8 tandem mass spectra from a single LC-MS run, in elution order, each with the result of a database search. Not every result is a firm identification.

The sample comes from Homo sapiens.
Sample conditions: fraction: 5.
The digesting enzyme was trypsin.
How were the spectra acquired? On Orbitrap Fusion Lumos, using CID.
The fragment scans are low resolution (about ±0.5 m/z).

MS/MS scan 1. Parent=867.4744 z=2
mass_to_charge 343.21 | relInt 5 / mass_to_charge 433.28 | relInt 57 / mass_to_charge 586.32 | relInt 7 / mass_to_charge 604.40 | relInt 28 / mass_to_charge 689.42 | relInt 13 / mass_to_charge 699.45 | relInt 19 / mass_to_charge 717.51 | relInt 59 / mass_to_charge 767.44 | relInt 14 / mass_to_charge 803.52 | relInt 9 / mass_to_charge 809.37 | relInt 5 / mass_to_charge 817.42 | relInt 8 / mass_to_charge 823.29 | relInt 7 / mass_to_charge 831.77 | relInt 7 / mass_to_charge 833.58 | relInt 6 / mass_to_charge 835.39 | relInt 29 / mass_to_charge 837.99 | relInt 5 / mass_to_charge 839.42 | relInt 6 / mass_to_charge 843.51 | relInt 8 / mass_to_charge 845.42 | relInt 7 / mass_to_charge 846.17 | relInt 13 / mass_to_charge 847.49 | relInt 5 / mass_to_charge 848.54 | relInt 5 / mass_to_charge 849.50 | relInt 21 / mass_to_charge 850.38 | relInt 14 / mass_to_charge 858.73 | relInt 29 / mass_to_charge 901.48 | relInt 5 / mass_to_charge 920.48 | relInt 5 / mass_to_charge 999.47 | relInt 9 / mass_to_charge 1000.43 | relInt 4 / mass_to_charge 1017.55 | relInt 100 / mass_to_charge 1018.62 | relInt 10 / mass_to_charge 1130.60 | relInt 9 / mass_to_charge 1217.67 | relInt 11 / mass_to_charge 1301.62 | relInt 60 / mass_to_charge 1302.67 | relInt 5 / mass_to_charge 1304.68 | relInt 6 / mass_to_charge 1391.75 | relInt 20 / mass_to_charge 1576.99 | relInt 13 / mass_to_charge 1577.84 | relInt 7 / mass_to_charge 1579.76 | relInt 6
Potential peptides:
- [TMT6plex]-ISSSLPSGNNN[Deamidated]GK[TMT6plex] | near certain, 99%
Elemental formula: C67[13C]8H126N18[15N]2O26
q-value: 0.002
Protein: Integrator complex subunit 12 (INTS12, Q96CB8)
Peak identities:
433.28,y2
833.58,y6
920.48,y7
1017.55,y8
1130.60,y9
1217.67,y10
1304.68,y11
1391.75,y12
343.21,b1
604.40,b4
717.51,b5
901.48,b7
1301.62,b11
999.47,y8-H2O
586.32,b4-H2O
699.45,b5-H2O
689.42,a5
858.73,precursor-H2O++
1018.62,y8 M+1
1302.67,b11 M+1

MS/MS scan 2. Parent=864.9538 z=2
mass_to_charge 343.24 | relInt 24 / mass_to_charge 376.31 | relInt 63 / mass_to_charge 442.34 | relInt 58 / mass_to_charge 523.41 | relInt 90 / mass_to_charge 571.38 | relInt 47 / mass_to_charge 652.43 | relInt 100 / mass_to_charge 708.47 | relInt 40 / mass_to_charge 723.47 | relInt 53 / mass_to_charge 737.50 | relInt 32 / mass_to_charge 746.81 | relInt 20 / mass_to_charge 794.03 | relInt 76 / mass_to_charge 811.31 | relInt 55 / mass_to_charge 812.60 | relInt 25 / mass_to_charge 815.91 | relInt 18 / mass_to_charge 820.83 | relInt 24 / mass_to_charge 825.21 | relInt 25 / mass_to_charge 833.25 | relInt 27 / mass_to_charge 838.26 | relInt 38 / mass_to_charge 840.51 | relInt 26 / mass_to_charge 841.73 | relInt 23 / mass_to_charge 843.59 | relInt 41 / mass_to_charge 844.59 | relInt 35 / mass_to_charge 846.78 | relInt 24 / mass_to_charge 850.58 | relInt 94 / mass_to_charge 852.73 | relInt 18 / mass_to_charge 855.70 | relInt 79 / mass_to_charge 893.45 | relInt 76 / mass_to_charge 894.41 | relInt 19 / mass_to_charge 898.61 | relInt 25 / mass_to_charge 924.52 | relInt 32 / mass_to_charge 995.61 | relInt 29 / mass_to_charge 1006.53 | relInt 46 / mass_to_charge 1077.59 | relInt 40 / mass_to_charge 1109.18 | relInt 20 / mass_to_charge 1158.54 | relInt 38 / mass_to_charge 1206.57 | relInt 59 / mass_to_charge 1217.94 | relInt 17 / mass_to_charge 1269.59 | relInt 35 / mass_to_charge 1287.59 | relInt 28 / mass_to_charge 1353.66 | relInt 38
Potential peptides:
- [TMT6plex]-LVEHFC[Trioxidation]AEFK[TMT6plex] | very likely, 90%
Elemental formula: C73[13C]8H123N15[15N]2O22S
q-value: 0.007
Protein: Heat shock protein 105 kDa (HSPH1, Q92598)
Peak identities:
376.31,y1
523.41,y2
652.43,y3
723.47,y4
1158.54,y7
1287.59,y8
343.24,b1
442.34,b2
571.38,b3
708.47,b4
1006.53,b6
1077.59,b7
1206.57,b8
1353.66,b9

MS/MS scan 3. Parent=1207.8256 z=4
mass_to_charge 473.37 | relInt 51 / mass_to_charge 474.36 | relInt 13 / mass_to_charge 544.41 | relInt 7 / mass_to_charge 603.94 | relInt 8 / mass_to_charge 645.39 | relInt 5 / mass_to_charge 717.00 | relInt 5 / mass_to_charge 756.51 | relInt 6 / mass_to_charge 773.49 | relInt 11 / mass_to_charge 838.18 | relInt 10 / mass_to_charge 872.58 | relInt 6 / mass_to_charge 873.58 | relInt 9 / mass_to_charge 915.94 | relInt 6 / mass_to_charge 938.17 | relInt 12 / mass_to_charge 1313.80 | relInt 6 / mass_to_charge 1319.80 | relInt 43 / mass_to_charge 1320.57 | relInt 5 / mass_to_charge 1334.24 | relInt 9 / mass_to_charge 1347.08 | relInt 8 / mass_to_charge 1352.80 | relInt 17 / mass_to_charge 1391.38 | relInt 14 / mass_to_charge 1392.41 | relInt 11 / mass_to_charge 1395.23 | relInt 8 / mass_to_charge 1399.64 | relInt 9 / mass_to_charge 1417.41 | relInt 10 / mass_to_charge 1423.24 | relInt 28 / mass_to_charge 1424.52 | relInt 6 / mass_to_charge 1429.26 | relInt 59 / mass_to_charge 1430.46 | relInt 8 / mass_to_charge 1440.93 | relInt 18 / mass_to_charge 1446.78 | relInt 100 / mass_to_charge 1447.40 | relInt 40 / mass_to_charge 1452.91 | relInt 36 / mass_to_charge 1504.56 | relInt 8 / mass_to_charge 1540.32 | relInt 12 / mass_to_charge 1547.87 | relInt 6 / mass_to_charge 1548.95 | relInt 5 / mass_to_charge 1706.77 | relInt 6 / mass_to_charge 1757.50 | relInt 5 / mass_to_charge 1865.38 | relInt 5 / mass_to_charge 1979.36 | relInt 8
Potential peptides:
- [TMT6plex]-EFEVK[TMT6plex]DPELEAQGDDM[Oxidation]VC[Carbamidomethyl]DDPEAGEMTSENLVQTAPK[TMT6plex] selected as M+1 | toss-up, 45%
- [TMT6plex]-EFEVK[TMT6plex]DPELEAQGDDMVC[Carbamidomethyl]DDPEAGEM[Oxidation]TSENLVQTAPK[TMT6plex] selected as M+1 | toss-up, 40%
Protein: ATP-dependent RNA helicase DDX24 (DDX24, Q9GZR7)
Peak identities (first sequence):
473.37,y2
544.41,y3
645.39,y4
773.49,y5
872.58,y6
1334.24,y22++
1391.38,y23++
603.94,b6++
717.00,b8++
838.18,b10++
873.58,b11++
1447.40,b21++
756.51,y5-NH3
474.36,y2 M+1

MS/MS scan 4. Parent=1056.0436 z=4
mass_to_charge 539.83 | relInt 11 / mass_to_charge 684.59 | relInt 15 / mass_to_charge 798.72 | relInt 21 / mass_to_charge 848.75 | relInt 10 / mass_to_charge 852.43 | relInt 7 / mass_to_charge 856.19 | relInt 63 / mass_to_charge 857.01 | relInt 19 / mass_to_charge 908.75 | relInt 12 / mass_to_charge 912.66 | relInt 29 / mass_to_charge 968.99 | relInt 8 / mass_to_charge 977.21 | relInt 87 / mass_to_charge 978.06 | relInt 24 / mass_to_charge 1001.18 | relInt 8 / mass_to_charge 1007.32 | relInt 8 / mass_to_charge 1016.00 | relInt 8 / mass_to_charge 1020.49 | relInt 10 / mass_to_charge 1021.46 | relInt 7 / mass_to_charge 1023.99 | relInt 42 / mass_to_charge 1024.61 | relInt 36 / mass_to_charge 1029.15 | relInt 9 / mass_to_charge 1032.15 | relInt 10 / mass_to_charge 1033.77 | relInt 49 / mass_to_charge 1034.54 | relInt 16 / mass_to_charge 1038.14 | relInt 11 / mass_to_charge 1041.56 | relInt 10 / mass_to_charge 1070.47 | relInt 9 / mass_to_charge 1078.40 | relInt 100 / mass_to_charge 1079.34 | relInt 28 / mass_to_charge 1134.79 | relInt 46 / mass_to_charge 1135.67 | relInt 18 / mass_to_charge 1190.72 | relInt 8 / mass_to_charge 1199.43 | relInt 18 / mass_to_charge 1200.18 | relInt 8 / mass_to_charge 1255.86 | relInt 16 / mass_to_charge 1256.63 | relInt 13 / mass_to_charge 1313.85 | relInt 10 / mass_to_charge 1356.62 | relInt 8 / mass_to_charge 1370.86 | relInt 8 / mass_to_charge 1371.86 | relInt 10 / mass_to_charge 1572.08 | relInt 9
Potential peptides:
- [TMT6plex]-K[TMT6plex]ISENSYSLDDLEIGPGQLSSSTFDSEK[TMT6plex]NESR selected as M+1 | likely, 80%
- [TMT6plex]-K[TMT6plex]ISENSYSLDDLEIGPGQLSSSTFDSEK[TMT6plex]N[Deamidated]ESR | long shot, 10%
Protein: LIM domain and actin-binding protein 1 (LIMA1, Q9UHB6)
Peak identities (first sequence):
539.83,y7++
1001.18,y16++
1134.79,y19++
1199.43,y20++
1255.86,y21++
1370.86,y23++
684.59,b8++
798.72,b10++
856.19,b11++
912.66,b12++
977.21,b13++
1033.77,b14++
1572.08,b25++
908.75,y14++ or y23-NH3+++
1078.40,y7 or y18++

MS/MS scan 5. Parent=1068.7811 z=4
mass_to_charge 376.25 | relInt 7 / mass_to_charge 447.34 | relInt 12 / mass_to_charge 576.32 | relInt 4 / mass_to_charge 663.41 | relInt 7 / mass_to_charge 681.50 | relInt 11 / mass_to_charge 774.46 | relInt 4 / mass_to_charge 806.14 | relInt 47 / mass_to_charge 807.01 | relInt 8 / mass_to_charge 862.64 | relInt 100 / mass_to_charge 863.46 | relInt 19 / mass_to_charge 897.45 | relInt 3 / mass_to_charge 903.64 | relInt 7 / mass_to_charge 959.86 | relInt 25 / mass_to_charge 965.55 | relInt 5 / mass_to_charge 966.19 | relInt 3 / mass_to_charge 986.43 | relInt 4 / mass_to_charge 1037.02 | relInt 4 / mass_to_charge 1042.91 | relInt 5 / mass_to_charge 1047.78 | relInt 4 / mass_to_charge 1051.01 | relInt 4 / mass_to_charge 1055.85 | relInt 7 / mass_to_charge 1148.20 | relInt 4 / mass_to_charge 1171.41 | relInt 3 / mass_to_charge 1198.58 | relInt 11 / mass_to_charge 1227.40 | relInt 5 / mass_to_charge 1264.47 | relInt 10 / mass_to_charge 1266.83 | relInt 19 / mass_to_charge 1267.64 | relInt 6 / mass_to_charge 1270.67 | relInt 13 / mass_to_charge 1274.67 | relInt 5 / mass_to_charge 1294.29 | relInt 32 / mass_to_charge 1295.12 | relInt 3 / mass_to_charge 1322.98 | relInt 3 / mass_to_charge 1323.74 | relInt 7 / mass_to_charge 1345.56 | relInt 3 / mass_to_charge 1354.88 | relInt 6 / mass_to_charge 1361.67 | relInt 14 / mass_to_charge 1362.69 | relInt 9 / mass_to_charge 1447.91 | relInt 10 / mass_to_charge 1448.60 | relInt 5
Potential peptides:
- [TMT6plex]-ADPGRQESLQAEVIPDPM[Oxidation]EGEQTWPTEEELSEAK[TMT6plex] selected as M+1 | very likely, 85%
Elemental formula: C177[13C]8H290N44[15N]2O67S
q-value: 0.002
Protein: Pre-rRNA-processing protein TSR1 homolog (TSR1, Q2NL82)
Peak identities:
376.25,y1
447.34,y2
576.32,y3
663.41,y4
1264.47,y9
1361.67,y10
681.50,y10++
774.46,y11++
1274.67,y20++
806.14,b13++
862.64,b14++
965.55,b7-H2O

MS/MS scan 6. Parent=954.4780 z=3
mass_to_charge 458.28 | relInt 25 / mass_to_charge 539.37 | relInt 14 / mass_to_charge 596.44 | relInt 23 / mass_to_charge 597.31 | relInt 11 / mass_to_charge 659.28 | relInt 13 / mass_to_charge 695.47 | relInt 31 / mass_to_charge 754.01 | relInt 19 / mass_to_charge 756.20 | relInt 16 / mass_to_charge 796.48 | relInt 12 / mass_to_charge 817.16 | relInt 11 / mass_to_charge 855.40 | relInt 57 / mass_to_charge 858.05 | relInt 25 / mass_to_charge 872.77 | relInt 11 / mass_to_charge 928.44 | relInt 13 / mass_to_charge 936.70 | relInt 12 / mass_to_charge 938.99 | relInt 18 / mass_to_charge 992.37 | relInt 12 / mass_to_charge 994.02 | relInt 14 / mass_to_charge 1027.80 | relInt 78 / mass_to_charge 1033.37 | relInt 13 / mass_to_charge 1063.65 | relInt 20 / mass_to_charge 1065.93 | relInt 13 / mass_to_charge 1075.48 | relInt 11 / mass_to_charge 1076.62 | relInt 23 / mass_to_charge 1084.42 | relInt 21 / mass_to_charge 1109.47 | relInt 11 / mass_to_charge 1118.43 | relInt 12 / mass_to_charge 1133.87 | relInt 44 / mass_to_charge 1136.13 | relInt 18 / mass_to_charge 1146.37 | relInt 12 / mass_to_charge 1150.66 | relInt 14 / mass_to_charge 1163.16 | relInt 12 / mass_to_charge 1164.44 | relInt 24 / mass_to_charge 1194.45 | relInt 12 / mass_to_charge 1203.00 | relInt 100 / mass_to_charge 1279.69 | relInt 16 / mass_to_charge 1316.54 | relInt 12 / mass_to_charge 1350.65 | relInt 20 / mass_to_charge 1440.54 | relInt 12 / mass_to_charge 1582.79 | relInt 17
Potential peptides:
- [TMT6plex]-NAYIDNLMADGTC[Carbamidomethyl]QDAAIVGYK[TMT6plex] | very likely, 90%
Elemental formula: C118[13C]8H199N29[15N]2O40S2
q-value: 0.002
Protein: Profilin-1 (PFN1, P07737)
Peak identities:
539.37,y2
596.44,y3
695.47,y4
1350.65,b10
992.37,b16++
1027.80,b17++
1084.42,b18++
1133.87,b19++
597.31,y3 M+1

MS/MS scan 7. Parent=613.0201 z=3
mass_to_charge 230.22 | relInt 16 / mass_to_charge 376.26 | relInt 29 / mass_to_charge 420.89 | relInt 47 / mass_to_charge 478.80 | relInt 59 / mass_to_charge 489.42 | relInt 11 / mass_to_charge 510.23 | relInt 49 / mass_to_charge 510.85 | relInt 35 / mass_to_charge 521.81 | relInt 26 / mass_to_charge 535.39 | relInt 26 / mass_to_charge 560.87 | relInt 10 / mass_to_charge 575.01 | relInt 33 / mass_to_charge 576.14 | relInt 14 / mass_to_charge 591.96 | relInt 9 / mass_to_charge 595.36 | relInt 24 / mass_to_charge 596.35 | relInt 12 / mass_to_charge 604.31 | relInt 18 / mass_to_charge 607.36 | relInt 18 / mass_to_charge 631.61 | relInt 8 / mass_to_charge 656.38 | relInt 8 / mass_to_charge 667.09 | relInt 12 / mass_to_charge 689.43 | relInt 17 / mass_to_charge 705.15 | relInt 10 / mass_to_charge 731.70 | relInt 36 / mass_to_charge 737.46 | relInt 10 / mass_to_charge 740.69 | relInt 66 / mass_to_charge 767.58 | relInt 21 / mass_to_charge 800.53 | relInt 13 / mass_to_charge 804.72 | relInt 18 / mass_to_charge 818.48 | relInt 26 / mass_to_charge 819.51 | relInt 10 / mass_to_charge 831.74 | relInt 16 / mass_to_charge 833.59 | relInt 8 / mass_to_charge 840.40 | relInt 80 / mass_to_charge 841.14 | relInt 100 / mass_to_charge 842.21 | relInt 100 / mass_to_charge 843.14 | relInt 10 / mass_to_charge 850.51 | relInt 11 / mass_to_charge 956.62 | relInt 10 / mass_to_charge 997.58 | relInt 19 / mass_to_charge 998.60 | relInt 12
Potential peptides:
- [TMT6plex]-QAVQILDELAEK[TMT6plex] with a sodium ion in place of a proton (+21.982 Da); the site is not settled | very likely, 90%
Protein: Endophilin-A2 (SH3GL1, Q99961)
Peak identities:
376.26,y1
689.43,y4
840.40,y5
420.89,y5++
705.15,y10++
740.69,y11++
656.38,b4
997.58,b7
575.01,b8++
631.61,b9++
667.09,b10++
731.70,b11++
510.23,b3-H2O
607.36,precursor-H2O+++
998.60,b7 M+1

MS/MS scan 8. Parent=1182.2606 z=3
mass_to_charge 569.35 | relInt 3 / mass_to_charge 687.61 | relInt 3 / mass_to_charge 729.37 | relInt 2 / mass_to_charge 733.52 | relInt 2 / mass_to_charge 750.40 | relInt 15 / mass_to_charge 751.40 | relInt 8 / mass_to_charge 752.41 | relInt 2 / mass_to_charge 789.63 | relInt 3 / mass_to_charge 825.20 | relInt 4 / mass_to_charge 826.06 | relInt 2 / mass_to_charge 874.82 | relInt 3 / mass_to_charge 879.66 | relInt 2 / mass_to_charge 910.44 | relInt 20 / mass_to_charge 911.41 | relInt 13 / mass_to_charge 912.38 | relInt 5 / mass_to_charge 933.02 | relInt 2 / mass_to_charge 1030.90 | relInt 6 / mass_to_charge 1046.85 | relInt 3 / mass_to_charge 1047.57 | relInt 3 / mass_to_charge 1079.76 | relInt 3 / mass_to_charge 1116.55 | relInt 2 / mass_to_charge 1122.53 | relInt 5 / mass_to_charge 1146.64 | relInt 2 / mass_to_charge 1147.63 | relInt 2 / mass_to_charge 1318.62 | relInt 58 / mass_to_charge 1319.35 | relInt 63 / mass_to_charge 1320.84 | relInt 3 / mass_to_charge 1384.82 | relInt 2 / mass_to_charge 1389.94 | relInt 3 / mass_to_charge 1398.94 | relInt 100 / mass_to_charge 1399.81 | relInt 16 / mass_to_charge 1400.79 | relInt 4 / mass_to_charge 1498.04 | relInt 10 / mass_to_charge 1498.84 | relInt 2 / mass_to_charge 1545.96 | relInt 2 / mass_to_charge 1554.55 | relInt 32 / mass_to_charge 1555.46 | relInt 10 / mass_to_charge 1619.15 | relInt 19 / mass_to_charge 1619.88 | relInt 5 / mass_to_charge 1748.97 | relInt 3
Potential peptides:
- [TMT6plex]-VVYGGGAAEISC[Carbamidomethyl]ALAVSQEADK[TMT6plex]C[Carbamidomethyl]PTLEQY | toss-up, 60%
Peak identities:
750.40,y6
910.44,y7
1146.64,b10
789.63,b14++
825.20,b15++
1046.85,b19++
1318.62,b22++
751.40,y6 M+1
911.41,y7 M+1
1147.63,b10 M+1